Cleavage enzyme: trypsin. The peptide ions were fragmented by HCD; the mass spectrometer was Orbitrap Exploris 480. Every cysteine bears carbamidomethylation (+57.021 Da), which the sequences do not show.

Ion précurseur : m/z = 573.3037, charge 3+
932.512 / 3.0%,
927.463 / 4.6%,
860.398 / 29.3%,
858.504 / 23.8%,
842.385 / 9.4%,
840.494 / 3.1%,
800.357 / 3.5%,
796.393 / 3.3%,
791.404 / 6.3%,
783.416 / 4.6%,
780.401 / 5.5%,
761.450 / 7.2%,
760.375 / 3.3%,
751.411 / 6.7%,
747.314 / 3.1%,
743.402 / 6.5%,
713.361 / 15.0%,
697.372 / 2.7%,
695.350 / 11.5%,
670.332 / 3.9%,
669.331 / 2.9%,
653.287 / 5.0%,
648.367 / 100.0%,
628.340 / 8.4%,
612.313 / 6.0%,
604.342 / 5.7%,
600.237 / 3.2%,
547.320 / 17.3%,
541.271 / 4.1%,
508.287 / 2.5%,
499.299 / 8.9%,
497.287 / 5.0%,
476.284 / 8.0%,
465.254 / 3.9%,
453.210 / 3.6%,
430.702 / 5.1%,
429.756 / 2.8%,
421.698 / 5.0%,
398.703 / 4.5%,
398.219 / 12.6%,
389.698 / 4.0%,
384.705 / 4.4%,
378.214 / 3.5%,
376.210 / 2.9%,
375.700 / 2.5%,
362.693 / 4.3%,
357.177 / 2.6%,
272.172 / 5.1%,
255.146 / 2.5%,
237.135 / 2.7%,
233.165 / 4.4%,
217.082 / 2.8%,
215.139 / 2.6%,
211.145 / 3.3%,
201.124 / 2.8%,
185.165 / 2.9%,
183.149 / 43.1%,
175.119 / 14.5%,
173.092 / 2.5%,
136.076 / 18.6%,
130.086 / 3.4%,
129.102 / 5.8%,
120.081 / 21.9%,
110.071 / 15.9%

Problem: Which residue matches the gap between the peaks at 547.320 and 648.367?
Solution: The residue matching the gap of 101.047 is threonine (T), residue mass 101.048.

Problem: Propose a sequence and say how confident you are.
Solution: IFHVDTM(+15.99)PITATTVR
Conf.: 0.99

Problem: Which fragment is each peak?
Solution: 110.07 H immonium, 120.08 F immonium, 173.09 int. TA, 175.12 y1, 183.15 int. PI-CO, 201.12 int. TV, 211.15 int. PI, 215.14 int. IT, 217.08 int. DT, 233.17 a2, 237.14 int. HV, 398.22 b3, 421.70 b7-H2O²⁺, 429.76 y8²⁺, 430.70 b7²⁺, 453.21 int. HVDT, 476.28 y4, 497.29 b4, 547.32 y5, 612.31 b5, 648.37 y6, 695.35 b6-H2O, 713.36 b6, 761.45 y7, 796.39 b7-CH4SO, 840.49 y8-H2O, 842.39 b7-H2O, 858.50 y8, 860.40 b7

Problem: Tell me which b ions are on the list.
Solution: b3, b4, b5, b6 and b7.

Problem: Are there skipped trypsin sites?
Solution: Zero.